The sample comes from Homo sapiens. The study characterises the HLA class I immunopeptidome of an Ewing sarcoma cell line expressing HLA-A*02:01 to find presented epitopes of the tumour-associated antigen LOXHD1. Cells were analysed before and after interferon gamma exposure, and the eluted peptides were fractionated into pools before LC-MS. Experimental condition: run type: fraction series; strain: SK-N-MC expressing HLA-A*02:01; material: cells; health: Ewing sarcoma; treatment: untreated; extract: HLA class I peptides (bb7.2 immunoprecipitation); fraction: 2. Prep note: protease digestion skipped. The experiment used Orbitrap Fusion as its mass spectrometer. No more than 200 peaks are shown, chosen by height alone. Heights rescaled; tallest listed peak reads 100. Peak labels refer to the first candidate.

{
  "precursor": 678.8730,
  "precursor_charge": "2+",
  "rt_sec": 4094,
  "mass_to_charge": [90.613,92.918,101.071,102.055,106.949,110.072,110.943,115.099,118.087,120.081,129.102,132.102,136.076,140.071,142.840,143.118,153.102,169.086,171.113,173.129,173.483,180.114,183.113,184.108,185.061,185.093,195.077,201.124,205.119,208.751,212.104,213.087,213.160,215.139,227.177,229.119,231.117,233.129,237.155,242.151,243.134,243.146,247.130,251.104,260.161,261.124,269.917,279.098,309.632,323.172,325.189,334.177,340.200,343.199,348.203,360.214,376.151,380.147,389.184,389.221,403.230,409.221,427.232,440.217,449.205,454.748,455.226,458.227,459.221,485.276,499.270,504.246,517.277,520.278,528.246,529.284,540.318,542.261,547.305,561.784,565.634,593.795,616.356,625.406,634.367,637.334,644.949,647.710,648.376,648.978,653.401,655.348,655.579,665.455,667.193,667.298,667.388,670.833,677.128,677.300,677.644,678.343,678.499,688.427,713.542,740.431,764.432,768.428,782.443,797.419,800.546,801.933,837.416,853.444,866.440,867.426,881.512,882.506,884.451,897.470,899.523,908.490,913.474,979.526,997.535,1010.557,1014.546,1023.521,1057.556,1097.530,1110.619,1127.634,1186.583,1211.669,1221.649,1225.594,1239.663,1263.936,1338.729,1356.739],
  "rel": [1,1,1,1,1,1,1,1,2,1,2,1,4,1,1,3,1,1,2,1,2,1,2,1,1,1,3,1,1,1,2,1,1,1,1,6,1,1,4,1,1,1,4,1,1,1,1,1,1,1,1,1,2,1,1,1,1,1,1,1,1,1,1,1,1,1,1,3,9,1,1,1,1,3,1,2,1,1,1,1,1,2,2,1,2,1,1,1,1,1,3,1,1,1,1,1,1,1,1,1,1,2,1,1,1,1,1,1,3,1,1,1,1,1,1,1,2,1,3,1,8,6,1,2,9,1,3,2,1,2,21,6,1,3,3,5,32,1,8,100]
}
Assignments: 101.07 = imm Q; 102.06 = imm E; 118.09 = y1; 212.10 = b2-H2O; 213.09 = b2-NH3; 229.12 = y2-H2O; 247.13 = y2; 325.19 = b3-H2O; 340.20 = internal-PNK; 343.20 = b3; 360.21 = y3; 427.23 = internal-PNKS; 440.22 = b4-H2O; 455.23 = internal-DPNK; 458.23 = b4; 499.27 = b9^2+; 540.32 = internal-PNKSL; 547.31 = b10-NH3^2+; 653.40 = internal-PNKSLL; 688.43 = y6; 797.42 = b7; 866.44 = b8-H2O; 867.43 = b8-NH3; 881.51 = y8-H2O; 884.45 = b8; 899.52 = y8; 979.53 = b9-H2O; 997.54 = b9; 1014.55 = y9; 1110.62 = b10; 1127.63 = y10; 1211.67 = a11; 1221.65 = b11-H2O; 1239.66 = b11; 1356.74 = p
Match: TQLDPNKSLLEV, very strong, 99%
PTMs: none
Calculated mass: 1355.7296 Da
Precursor error: +1.3 ppm
Explained intensity: 66%
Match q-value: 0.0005
Source protein: FAS-associated factor 1 (FAF1, Q9UNN5)
Residues: 625-636
Species: Homo sapiens
Order not shown by the fragments: T1-Q2, P5-N6
Likely co-fragmented peptide: AVYDPYKPYQL, 2+, precursor 678.85. Ions: 132.10 = y1; 171.11 = b2; 260.16 = y2; 334.18 = b3; 449.21 = b4; 520.28 = y4; 648.38 = y5; 837.42 = b7; 908.49 = y7; 1023.52 = y8; 1097.53 = b9; 1186.58 = y9; 1225.59 = b10